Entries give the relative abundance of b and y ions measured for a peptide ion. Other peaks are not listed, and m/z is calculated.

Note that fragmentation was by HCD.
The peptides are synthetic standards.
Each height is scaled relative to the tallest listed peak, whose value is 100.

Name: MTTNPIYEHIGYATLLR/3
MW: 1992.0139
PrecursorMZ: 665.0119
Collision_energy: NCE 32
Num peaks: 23
175.119 17 y1
233.095 26 b2
288.203 7 y2
401.287 5 y3
502.335 7 y4
522.303 22 y9^2
544.247 3 b9^2
573.372 13 y5
586.825 7 y10^2
668.356 32 y11^2
724.898 13 y12^2
736.435 13 y6
773.425 100 y13^2
793.457 99 y7
830.446 12 y14^2
880.970 15 y15^2
906.541 43 y8
931.494 12 y16^2
1043.600 38 y9
1172.642 26 y10
1335.706 34 y11
1448.790 2 y12
1545.842 6 y13

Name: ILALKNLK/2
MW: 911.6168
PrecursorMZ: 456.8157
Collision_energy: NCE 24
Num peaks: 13
147.113 14 y1
227.175 43 b2
260.197 2 y2
298.213 10 b3
343.732 25 y6^2
374.240 6 y3
400.274 51 y7^2
502.335 10 y4
615.419 12 y5
653.434 2 b6
686.456 100 y6
766.519 2 b7
799.540 18 y7

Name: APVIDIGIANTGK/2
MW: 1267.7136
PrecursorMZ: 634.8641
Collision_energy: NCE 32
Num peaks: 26
147.113 4 y1
169.097 100 b2
204.134 10 y2
268.166 89 b3
305.182 15 y3
381.250 17 b4
387.229 1 y8^2
419.225 25 y4
490.262 39 y5
496.277 30 b5
501.285 1 y10^2
550.819 1 y11^2
599.346 29 y12^2
603.346 13 y6
609.361 5 b6
660.367 80 y7
666.382 3 b7
773.452 42 y8
779.466 2 b8
850.503 1 b9
888.479 79 y9
964.546 1 b10
1001.563 69 y10
1065.594 1 b11
1100.631 27 y11
1197.684 2 y12